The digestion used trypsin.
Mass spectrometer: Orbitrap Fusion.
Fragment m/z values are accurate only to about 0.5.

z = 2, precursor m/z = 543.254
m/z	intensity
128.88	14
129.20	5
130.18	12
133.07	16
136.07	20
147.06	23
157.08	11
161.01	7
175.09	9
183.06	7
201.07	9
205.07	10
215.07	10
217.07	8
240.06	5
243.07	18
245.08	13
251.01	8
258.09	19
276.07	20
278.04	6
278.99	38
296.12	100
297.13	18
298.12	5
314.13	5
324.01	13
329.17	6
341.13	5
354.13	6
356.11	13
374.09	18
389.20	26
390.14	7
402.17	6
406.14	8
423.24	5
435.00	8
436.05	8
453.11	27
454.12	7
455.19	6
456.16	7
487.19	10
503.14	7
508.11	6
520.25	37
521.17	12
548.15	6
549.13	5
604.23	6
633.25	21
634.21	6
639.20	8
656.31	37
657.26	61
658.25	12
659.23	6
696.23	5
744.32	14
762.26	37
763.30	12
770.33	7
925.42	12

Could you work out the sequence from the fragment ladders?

For the precursor at m/z 543.254 in charge state 2+, the neutral mass is 1084.493 Da.

y ions in order from the C-terminus, measured from water plus a proton (19.018):
y1 147.06: +128.04 = K/Q
y2 276.07: +129.01 = E
y3 389.20: +113.13 = L/I
y4 520.25: +131.05 = M
y5 633.25: +113.00 = L/I
y6 762.26: +129.01 = E
y7 925.42: +163.16 = Y
Between the last y ion and the whole peptide (MH+): 160.08 = C(+57.02)

b ladder, starting at 1.007 for a proton, read from the N-terminus:
b2 324.01: +323.00 = a gap that fits C(+57.02) + Y, or H + W (order open)
b3 453.11: +129.10 = E

The matching peptide is C[Carbamidomethyl]YEIMLEK; 1084.493 Da is its calculated mass. Note that the steps do not separate L from I or K from Q.

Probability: 0.99
Assignments:
- 296.12: a2+
- 520.25: y4+
- 762.26: y6+
- 453.11: b3+
- 389.20: y3+
- 147.06: y1+
- 633.25: y5+
- 136.07: Y immonium
- 276.07: y2+
- 258.09: y2-H2O+
- 133.07: a1+
- 744.32: y6-H2O+
- 324.01: b2+
- 763.30: y6+ M+1
- 521.17: y4+ M+1
- 925.42: y7+
- 435.00: b3-H2O+
- 390.14: y3+ M+1
- 454.12: b3+ M+1
- 503.14: y4-NH3+
- 634.21: y5+ M+1
- 548.15: b4-H2O+